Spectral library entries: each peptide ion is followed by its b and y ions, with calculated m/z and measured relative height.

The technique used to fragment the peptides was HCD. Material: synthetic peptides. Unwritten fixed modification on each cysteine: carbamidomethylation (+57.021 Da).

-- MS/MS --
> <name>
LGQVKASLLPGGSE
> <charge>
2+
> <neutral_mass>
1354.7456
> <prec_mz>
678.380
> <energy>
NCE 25
446.188, Intensität 100 y5; 910.572, Intensität 52 b9; 559.272, Intensität 7 y6; 797.488, Intensität 6 b8;
235.092, Intensität 5 y2; 299.171, Intensität 4 b3; 148.060, Intensität 3 y1; 398.240, Intensität 3 b4;
1121.668, Intensität 2 b12; 597.372, Intensität 2 b6; 958.520, Intensität 2 y10; 292.114, Intensität 2 y3;
684.404, Intensität 2 b7; 604.854, Intensität 1 b13(2+); 1064.646, Intensität 1 b11; 561.338, Intensität 1 b12(2+);
526.335, Intensität 1 b5; 1057.589, Intensität 1 y11; 349.135, Intensität 1 y4; 532.827, Intensität 1 b11(2+);
504.316, Intensität 1 b10(2+); 455.790, Intensität 1 b9(2+); 1208.700, Intensität 1 b13; 672.356, Intensität 1 y7;
830.425, Intensität 1 y9; 593.327, Intensität 1 y12(2+); 171.113, Intensität 1 b2; 399.248, Intensität 1 b8(2+);
1242.669, Intensität 1 y13; 1007.625, Intensität 1 b10; 759.388, Intensität 1 y8; 621.838, Intensität 1 y13(2+)

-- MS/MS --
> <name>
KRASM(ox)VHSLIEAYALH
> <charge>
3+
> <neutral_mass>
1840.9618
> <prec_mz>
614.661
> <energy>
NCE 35
156.077, Intensität 100 y1; 670.361, Intensität 23 b12(2+); 269.161, Intensität 16 y2; 634.843, Intensität 15 b11(2+);
457.237, Intensität 13 b8(2+); 513.779, Intensität 12 b9(2+); 570.321, Intensität 10 b10(2+); 413.721, Intensität 10 b7(2+);
751.893, Intensität 7 b13(2+); 787.411, Intensität 7 b14(2+); 340.198, Intensität 6 y3; 703.341, Intensität 5 y6;
689.376, Intensität 4 b6; 816.425, Intensität 4 y7; 503.261, Intensität 4 y4; 574.298, Intensität 3 y5;
1016.541, Intensität 3 y9; 590.308, Intensität 2 b5; 826.435, Intensität 2 b7; 929.509, Intensität 2 y8;
577.304, Intensität 1 y10(2+)

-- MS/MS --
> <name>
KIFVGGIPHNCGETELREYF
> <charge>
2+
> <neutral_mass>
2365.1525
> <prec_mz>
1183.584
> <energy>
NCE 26
715.450, Intensität 100 b7; 1062.994, Intensität 35 y18(2+); 1101.044, Intensität 22 b19(2+); 826.362, Intensität 20 y13(2+);
1119.536, Intensität 14 y19(2+); 727.377, Intensität 12 y5; 1019.512, Intensität 11 b18(2+); 989.460, Intensität 11 y17(2+);
488.323, Intensität 10 b4; 939.926, Intensität 8 y16(2+); 602.366, Intensität 8 b6; 949.562, Intensität 7 b9;
1651.717, Intensität 6 y13; 954.991, Intensität 6 b17(2+); 957.468, Intensität 5 y7; 389.255, Intensität 4 b3;
1143.532, Intensität 4 y9; 1417.605, Intensität 4 y11; 545.345, Intensität 4 b5; 614.293, Intensität 4 y4;
1303.562, Intensität 4 y10; 911.415, Intensität 3 y15(2+); 1223.635, Intensität 2 b11; 812.503, Intensität 2 b8;
856.420, Intensität 1 y6; 242.186, Intensität 1 b2

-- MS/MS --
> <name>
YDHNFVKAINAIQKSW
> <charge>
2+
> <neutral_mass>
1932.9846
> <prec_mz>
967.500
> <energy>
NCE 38
677.268, Intensität 100 b5; 416.156, Intensität 91 b3; 530.199, Intensität 88 b4; 776.336, Intensität 78 b6;
420.224, Intensität 50 y3; 292.129, Intensität 24 y2; 975.468, Intensität 21 b8; 205.097, Intensität 18 y1;
488.238, Intensität 12 b8(2+); 1088.552, Intensität 12 b9; 904.431, Intensität 11 b7; 1273.632, Intensität 10 b11;
637.320, Intensität 7 b11(2+); 1202.595, Intensität 7 b10; 548.283, Intensität 6 y4; 544.780, Intensität 6 b9(2+);
279.098, Intensität 5 b2; 1386.716, Intensität 5 b12

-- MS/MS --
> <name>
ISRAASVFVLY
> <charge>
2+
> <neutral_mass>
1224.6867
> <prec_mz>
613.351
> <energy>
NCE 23
466.272, Intensität 100 b9(2+); 931.536, Intensität 91 b9; 295.165, Intensität 69 y2; 522.814, Intensität 47 b10(2+);
832.468, Intensität 30 b8; 416.737, Intensität 24 b8(2+); 182.081, Intensität 17 y1; 1044.620, Intensität 13 b10;
685.399, Intensität 10 b7; 394.234, Intensität 5 y3; 541.302, Intensität 4 y4; 499.299, Intensität 3 b5;
586.331, Intensität 1 b6; 357.224, Intensität 1 b3; 343.203, Intensität 1 b7(2+); 428.262, Intensität 1 b4;
201.123, Intensität 1 b2; 640.370, Intensität 1 y5; 727.403, Intensität 1 y6; 1025.578, Intensität 1 y9;
1112.610, Intensität 1 y10

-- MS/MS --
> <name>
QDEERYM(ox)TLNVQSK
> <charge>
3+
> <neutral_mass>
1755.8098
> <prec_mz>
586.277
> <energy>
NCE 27
575.315, Intensität 100 y5; 757.369, Intensität 46 y12(2+); 814.883, Intensität 40 y13(2+); 789.446, Intensität 33 y7;
692.848, Intensität 33 y11(2+); 628.327, Intensität 26 y10(2+); 688.399, Intensität 25 y6; 234.145, Intensität 25 y2;
461.272, Intensität 18 y4; 362.203, Intensität 13 y3; 147.113, Intensität 7 y1; 244.093, Intensität 7 b2;
550.276, Intensität 5 y9(2+); 698.314, Intensität 4 b11(2+); 344.703, Intensität 4 y6(2+); 805.859, Intensität 4 b13(2+);
648.780, Intensität 3 b10(2+); 936.482, Intensität 3 y8; 1099.545, Intensität 3 y9; 658.279, Intensität 2 b5;
535.216, Intensität 2 b8(2+); 373.135, Intensität 2 b3; 1069.426, Intensität 2 b8; 288.161, Intensität 2 y5(2+);
484.693, Intensität 1 b7(2+); 468.745, Intensität 1 y8(2+); 762.343, Intensität 1 b12(2+); 821.342, Intensität 1 b6;
395.227, Intensität 1 y7(2+); 231.140, Intensität 1 y4(2+)

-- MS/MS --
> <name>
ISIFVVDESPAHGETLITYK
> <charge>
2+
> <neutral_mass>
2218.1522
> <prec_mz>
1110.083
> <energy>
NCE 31
411.224, Intensität 100 y3; 1229.652, Intensität 97 y11; 1560.754, Intensität 74 y14; 1659.822, Intensität 64 y15;
1316.684, Intensität 57 y12; 310.176, Intensität 53 y2; 314.207, Intensität 51 b3; 924.504, Intensität 47 y8;
461.276, Intensität 47 b4; 201.123, Intensität 38 b2; 147.113, Intensität 31 y1; 1445.727, Intensität 30 y13;
524.308, Intensität 30 y4; 1061.563, Intensität 29 y9; 560.344, Intensität 27 b5; 953.483, Intensität 26 y17(2+);
1758.891, Intensität 21 y16; 738.440, Intensität 16 y6; 830.415, Intensität 15 y15(2+); 1808.943, Intensität 14 b17;
1132.600, Intensität 14 y10; 879.949, Intensität 13 y16(2+); 780.881, Intensität 13 y14(2+); 1695.859, Intensität 12 b16;
615.330, Intensität 12 y11(2+); 1295.663, Intensität 12 b12; 723.367, Intensität 10 y13(2+); 637.392, Intensität 10 y5;
658.846, Intensität 10 y12(2+); 867.482, Intensität 9 y7; 1481.727, Intensität 9 b14; 774.440, Intensität 8 b7;
1010.025, Intensität 7 y18(2+); 1905.959, Intensität 7 y17; 1053.541, Intensität 5 y19(2+)

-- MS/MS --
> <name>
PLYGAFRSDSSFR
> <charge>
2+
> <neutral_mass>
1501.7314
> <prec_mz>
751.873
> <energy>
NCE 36
496.251, Intensität 100 y4; 1007.495, Intensität 71 b9; 211.144, Intensität 67 b2; 175.119, Intensität 61 y1;
698.310, Intensität 19 y6; 646.805, Intensität 16 y11(2+); 1328.627, Intensität 11 b12; 322.187, Intensität 9 y2;
374.207, Intensität 9 b3; 703.347, Intensität 8 y12(2+); 502.266, Intensität 8 b5; 431.229, Intensität 8 b4;
409.219, Intensität 7 y3; 565.273, Intensität 7 y10(2+); 805.436, Intensität 6 b7; 1181.559, Intensität 6 b11;
611.278, Intensität 6 y5; 536.762, Intensität 2 y9(2+); 1129.538, Intensität 2 y10; 1292.602, Intensität 2 y11;
501.244, Intensität 1 y8(2+)

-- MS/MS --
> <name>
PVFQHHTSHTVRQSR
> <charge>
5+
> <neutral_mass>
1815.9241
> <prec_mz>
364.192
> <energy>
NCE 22
373.717, Intensität 100 y6(2+); 403.546, Intensität 71 y10(3+); 540.942, Intensität 56 y13(3+); 449.233, Intensität 56 y11(3+);
357.860, Intensität 26 y9(3+); 442.246, Intensität 23 y7(2+); 295.167, Intensität 23 y7(3+); 536.286, Intensität 23 y9(2+);
197.128, Intensität 21 b2; 323.193, Intensität 21 y5(2+); 485.762, Intensität 19 y8(2+); 604.816, Intensität 19 y10(2+);
491.919, Intensität 17 y12(3+); 305.161, Intensität 13 b5(2+); 472.255, Intensität 10 b4; 344.197, Intensität 7 b3

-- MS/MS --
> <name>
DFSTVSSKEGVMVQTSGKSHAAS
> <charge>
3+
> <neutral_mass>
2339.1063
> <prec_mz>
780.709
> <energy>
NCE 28
895.939, Intensität 100 y18(2+); 845.411, Intensität 84 y9; 744.363, Intensität 74 y8; 1039.513, Intensität 71 y21(2+);
263.103, Intensität 71 b2; 1137.542, Intensität 49 b11; 973.470, Intensität 47 y10; 945.473, Intensität 43 y19(2+);
657.331, Intensität 38 y7; 634.795, Intensität 32 b12(2+); 852.423, Intensität 31 y17(2+); 350.135, Intensität 28 b3;
1268.583, Intensität 26 b12; 995.997, Intensität 22 y20(2+); 808.907, Intensität 19 y16(2+); 487.239, Intensität 19 y10(2+);
684.329, Intensität 19 b13(2+); 550.251, Intensität 17 b5; 602.293, Intensität 16 y12(2+); 569.275, Intensität 15 b11(2+);
385.183, Intensität 15 y4; 472.215, Intensität 12 y5; 536.773, Intensität 11 y11(2+); 106.050, Intensität 8 y1

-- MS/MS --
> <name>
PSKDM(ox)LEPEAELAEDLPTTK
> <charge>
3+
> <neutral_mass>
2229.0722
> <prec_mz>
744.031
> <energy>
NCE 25
874.452, Intensität 100 y8; 622.279, Intensität 88 b11(2+); 446.261, Intensität 72 y4; 803.415, Intensität 70 y7;
678.821, Intensität 61 b12(2+); 817.376, Intensität 54 b7; 707.359, Intensität 53 y13(2+); 557.758, Intensität 41 b10(2+);
674.372, Intensität 34 y6; 987.536, Intensität 31 y9; 559.345, Intensität 28 y5; 1023.501, Intensität 27 y18(2+);
714.340, Intensität 26 b13(2+); 522.239, Intensität 24 b9(2+); 836.375, Intensität 20 b15(2+); 409.192, Intensität 15 b7(2+);
1116.578, Intensität 13 y10; 494.271, Intensität 12 y9(2+); 1243.551, Intensität 12 b11; 1187.615, Intensität 10 y11;
778.861, Intensität 9 b14(2+); 688.333, Intensität 9 b6; 457.718, Intensität 8 b8(2+); 892.917, Intensität 7 b16(2+);
248.160, Intensität 7 y2; 1043.471, Intensität 6 b9; 313.187, Intensität 6 b3; 575.249, Intensität 6 b5;
147.113, Intensität 6 y1; 1413.711, Intensität 5 y13; 437.729, Intensität 5 y8(2+); 771.880, Intensität 5 y14(2+);
1114.509, Intensität 5 b10; 914.429, Intensität 4 b8; 349.208, Intensität 4 y3; 185.092, Intensität 3 b2;
594.311, Intensität 3 y11(2+); 344.670, Intensität 2 b6(2+); 1356.635, Intensität 2 b12; 1316.658, Intensität 2 y12;
1067.017, Intensität 2 y19(2+); 157.097, Intensität 2 b3(2+); 402.211, Intensität 1 y7(2+)

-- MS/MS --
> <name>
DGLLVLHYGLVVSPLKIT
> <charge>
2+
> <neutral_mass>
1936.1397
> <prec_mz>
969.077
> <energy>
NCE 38
286.140, Intensität 100 b3; 399.224, Intensität 58 b4; 1081.604, Intensität 55 b10; 1180.672, Intensität 41 b11;
748.435, Intensität 35 b7; 968.520, Intensität 35 b9; 498.292, Intensität 32 b5; 911.499, Intensität 30 b8;
361.245, Intensität 27 y3; 1279.741, Intensität 15 b12; 611.376, Intensität 12 b6; 571.381, Intensität 11 y5;
720.435, Intensität 11 y13(2+); 658.413, Intensität 9 y6; 1366.773, Intensität 8 b13; 1326.778, Intensität 8 y12;
1189.719, Intensität 7 y11; 1026.656, Intensität 6 y10; 173.056, Intensität 5 b2; 1439.862, Intensität 5 y13;
233.150, Intensität 4 y2